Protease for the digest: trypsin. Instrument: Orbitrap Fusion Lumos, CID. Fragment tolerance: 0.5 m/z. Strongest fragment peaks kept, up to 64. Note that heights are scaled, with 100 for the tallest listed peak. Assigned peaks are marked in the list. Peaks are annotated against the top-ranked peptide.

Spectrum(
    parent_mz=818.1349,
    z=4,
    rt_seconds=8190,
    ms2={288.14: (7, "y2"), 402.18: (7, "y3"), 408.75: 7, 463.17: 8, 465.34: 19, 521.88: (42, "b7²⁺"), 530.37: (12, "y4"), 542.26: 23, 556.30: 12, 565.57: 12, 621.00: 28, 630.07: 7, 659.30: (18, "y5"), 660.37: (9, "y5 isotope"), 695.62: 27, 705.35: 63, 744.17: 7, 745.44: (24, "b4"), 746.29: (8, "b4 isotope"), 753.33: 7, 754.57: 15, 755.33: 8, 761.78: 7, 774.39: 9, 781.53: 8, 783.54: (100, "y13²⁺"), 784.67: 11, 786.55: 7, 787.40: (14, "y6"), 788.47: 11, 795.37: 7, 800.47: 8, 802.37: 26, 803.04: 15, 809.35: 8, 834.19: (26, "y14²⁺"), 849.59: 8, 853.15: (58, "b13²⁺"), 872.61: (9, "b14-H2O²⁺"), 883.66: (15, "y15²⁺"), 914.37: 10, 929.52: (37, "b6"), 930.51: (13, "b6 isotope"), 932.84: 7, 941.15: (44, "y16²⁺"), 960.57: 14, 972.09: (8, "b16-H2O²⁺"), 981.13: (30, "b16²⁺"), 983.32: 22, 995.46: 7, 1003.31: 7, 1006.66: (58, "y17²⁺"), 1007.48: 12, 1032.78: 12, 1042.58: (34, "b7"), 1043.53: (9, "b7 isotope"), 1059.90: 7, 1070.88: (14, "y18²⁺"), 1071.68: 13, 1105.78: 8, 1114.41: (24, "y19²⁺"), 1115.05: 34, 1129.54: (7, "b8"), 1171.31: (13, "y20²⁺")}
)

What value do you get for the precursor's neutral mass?
3268.510 Da [(m/z − 1.00728) × 4].

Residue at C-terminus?
Arginine (R)

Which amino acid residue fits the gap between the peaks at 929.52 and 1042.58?
A residue mass of 113.08, that of leucine or isoleucine (L/I), matches the observed gap of 113.06.

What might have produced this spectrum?
(+229.16)-QEEEALLSEMDVTGQAFEDMQEQNIR (99%)